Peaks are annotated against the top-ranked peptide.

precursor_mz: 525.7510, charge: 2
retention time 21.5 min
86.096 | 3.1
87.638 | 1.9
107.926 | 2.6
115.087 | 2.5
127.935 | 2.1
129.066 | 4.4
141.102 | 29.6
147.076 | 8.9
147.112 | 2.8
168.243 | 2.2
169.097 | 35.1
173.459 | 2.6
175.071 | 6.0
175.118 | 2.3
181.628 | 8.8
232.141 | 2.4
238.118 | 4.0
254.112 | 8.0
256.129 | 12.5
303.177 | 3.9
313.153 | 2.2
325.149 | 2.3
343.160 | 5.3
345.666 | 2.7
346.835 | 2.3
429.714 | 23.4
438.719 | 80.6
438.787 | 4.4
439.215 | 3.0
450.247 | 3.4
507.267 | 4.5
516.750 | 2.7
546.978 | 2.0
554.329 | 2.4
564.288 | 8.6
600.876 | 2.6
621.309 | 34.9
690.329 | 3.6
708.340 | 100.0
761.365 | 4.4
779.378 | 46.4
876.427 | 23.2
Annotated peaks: 175.118 y1+, 232.141 y2+, 303.177 y3+, 450.247 y4+, 507.267 y5+, 564.288 y6+, 621.309 y7+, 708.340 y8+, 779.378 y9+, 876.427 y10+, 438.719 y10++, 175.071 b2+, 343.160 b4+, 690.329 y8-H2O+, 345.666 y8-H2O++, 761.365 y9-H2O+, 429.714 y10-H2O++, 254.112 b3-H2O+, 325.149 b4-H2O+, 147.076 a2+, 516.750 precursor-H2O++, 129.066 internal AG, 141.102 internal PA-CO, 169.097 internal PA, 238.118 internal SPA-H2O, 256.129 internal SPA
Assignment: SSPASGGGFAGR
Certainty: confident
PTMs: none; Formula: C43H67N15O16; Calculated mass: 1049.4890 Da; Precursor mass error: -1.5 ppm; Bonds covered: 10 of 11; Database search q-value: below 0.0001; Stretches of unproven order: none

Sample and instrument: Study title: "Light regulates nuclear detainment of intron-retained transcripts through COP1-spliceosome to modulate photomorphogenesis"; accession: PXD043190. Material from Arabidopsis thaliana was analysed. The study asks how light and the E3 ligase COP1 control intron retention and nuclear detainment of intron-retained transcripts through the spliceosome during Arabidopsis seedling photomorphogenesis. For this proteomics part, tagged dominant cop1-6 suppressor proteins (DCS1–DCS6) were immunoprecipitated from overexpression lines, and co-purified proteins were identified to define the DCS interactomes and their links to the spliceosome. Recorded for this sample: genotype: DCS1 overexpression (YFP tag); treatment: immunoprecipitation bait DCS1 (YFP tag). Protease: trypsin. MS/MS on Orbitrap Fusion, fragmentation by HCD.